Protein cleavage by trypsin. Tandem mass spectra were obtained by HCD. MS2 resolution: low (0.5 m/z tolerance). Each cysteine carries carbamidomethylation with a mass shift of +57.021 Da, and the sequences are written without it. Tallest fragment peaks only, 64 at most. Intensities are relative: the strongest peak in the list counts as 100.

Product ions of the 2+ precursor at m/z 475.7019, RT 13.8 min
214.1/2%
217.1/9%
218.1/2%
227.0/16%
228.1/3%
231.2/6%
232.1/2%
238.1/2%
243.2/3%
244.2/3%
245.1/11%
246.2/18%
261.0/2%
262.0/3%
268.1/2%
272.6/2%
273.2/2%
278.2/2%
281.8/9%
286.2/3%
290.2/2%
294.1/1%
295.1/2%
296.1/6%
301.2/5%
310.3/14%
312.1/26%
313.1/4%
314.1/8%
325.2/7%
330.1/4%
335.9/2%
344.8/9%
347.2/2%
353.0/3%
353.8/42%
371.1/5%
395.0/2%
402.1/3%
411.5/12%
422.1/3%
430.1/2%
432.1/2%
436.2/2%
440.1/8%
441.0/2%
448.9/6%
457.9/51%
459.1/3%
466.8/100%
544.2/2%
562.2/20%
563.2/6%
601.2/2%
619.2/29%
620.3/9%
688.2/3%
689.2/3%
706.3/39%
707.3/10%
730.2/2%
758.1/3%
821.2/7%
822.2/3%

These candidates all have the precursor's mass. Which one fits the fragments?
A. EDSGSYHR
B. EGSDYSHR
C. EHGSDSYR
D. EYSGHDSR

A
In terms of matched b and y ions, the counts are 10 for A, 5 for B, 3 for C and 7 for D.

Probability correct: 99%
Ions assigned:
217.1 → a2
227.0 → b2-H2O
245.1 → b2
281.8 → y4 2+
295.1 → y2-NH3
310.3 → y5 2+
312.1 → y2
314.1 → b3-H2O
344.8 → y6-H2O 2+
353.8 → y6 2+
371.1 → b4-H2O
411.5 → y7 2+
466.8 → p-H2O 2+
562.2 → y4
563.2 → y4 iso1
619.2 → y5
620.3 → y5 iso1
706.3 → y6
707.3 → y6 iso1
821.2 → y7
822.2 → y7 iso1